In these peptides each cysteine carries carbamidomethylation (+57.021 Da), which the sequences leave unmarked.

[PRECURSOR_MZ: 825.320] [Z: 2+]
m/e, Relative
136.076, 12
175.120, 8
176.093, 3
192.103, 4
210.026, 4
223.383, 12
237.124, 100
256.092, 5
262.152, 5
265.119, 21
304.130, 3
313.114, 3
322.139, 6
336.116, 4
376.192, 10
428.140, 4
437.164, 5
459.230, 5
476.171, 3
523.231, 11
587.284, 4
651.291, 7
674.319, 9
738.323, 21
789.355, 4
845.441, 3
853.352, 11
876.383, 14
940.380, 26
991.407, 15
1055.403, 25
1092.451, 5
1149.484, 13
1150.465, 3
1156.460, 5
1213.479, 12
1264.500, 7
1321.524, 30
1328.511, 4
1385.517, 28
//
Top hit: TYGDGTDSDSQM(ox)NSR
Confidence: confident
Modifications: oxidation on M12; Molecular formula: C62H96N20O31S; Intensity explained: 89%; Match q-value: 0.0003; Source protein: Phosphatidylethanolamine N-methyltransferase (CHO2, P05374); Precursor neutral mass: 1648.625 Da; Residues the ladder does not order: T1-Y2
What each peak is: 136.076 -> imm Y | 175.120 -> y1 | 237.124 -> a2 | 262.152 -> y2 | 265.119 -> b2 | 304.130 -> b3-H2O | 322.139 -> b3 | 376.192 -> y3 | 437.164 -> b4 | 459.230 -> y4-CH4SO | 476.171 -> b5-H2O | 523.231 -> y4 | 651.291 -> y5 | 674.319 -> y6-CH4SO | 738.323 -> y6 | 789.355 -> y7-CH4SO | 853.352 -> y7 | 876.383 -> y8-CH4SO | 940.380 -> y8 | 991.407 -> y9-CH4SO | 1055.403 -> y9 | 1149.484 -> y11-CH4SO | 1156.460 -> y10 | 1213.479 -> y11 | 1264.500 -> y12-CH4SO | 1321.524 -> y13-CH4SO | 1328.511 -> y12 | 1385.517 -> y13

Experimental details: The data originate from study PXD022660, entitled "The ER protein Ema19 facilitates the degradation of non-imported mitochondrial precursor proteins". The study's record names Chlamydomonas reinhardtii and Saccharomyces cerevisiae. Peptides were generated by digestion with trypsin. Mass spectrometer used: Q Exactive HF. The peak lists were processed by MaxQuant, which moves fragments of known charge to their 1+ m/z.